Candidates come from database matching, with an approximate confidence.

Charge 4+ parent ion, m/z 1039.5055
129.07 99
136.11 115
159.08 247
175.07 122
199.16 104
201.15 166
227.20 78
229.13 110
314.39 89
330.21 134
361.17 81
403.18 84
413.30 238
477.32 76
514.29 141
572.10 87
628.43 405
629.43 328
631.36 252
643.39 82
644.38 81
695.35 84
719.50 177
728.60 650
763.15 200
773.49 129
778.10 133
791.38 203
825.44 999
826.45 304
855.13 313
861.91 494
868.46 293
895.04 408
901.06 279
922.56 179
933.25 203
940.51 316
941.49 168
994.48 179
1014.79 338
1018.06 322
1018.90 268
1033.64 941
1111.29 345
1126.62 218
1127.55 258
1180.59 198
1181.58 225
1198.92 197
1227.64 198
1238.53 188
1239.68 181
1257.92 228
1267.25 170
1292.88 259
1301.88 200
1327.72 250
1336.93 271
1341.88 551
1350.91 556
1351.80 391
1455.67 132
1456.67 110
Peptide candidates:
1. LLLHLEELQMEHDIRHYDLDSVPMTWDPVDQNPR: 0.99
Molecular formula: C183H280N50O57S2
Mass error: -1.5 ppm
Backbone bonds with an ion: 12 of 33
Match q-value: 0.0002
Protein: Putative helicase MOV-10 (Mov10, P23249)
Position in protein: 343-376
Observed mass: 4153.993 Da
Residues the ladder does not order: L3-H4, L5-E6, E7-D20, P23-M24, P28-D30, Q31-P33
Assignments:
136.11: Imm-Y
159.08: Imm-W
175.07: y1+
199.16: a2+
227.20: b2+
413.30: y7++
477.32: b4+
514.29: y4+
719.50: b6+
728.60: y6+ or y12++
778.10: y13++
825.44: y7+
826.45: y7+ 13C
901.06: b22+++
922.56: y8-H2O+
940.51: y8+
941.49: y8+ 13C
1111.29: b27+++
1126.62: y9+
1227.64: y10+
1257.92: b20++
1341.88: b22-H2O++
1350.91: b22++
1455.67: y12+
1456.67: y12+ 13C

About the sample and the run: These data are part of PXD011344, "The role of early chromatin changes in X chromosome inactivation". The specimen is from Mus musculus. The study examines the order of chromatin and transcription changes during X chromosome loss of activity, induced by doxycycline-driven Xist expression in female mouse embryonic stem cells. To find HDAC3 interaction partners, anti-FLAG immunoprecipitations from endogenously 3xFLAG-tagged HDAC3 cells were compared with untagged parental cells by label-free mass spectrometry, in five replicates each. Sample details: strain: TX1072 female embryonic stem cell line or derived clone; material: embryonic stem cell nuclear extract; extract: anti-FLAG immunoprecipitation, on-bead digest. Protein digestion was performed with trypsin. Mass spectrometer: Orbitrap Fusion. Fragmentation method: HCD. Fragment m/z values are accurate only to about 0.5.